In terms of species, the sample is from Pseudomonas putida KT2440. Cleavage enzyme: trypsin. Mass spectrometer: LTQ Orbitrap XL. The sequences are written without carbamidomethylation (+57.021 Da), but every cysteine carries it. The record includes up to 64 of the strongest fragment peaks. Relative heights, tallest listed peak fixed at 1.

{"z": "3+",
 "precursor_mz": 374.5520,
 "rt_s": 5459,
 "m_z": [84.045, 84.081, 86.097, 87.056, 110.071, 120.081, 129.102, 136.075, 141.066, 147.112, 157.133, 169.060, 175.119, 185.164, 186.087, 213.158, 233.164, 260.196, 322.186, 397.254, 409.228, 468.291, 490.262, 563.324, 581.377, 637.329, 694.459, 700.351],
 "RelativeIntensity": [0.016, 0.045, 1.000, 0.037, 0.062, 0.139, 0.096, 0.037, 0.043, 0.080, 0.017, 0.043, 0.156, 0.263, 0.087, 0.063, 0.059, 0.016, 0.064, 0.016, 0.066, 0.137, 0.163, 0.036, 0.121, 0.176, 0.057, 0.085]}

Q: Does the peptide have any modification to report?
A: No modification to report.

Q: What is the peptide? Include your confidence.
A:
1) ANNQLLAHLK | 99%

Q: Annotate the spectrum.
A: 147.112 is y1, 260.196 is y2, 397.254 is y3, 468.291 is y4, 581.377 is y5, 694.459 is y6, 186.087 is b2, 129.102 is y1-18, 169.060 is b2-17, 637.329 is b6-17, 322.186 is internal-LAH, 84.045 is immonium Q-17, 84.081 is immonium K-17, 86.097 is immonium L/I, 87.056 is immonium N, 110.071 is immonium H

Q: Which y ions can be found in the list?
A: y1, y2, y3, y4, y5 and y6.

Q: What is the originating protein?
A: Glycosyl transferase (PP_3135, Q88I66), residues 73 to 82.

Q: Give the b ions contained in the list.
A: b2.

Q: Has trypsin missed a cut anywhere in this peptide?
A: Count: 0.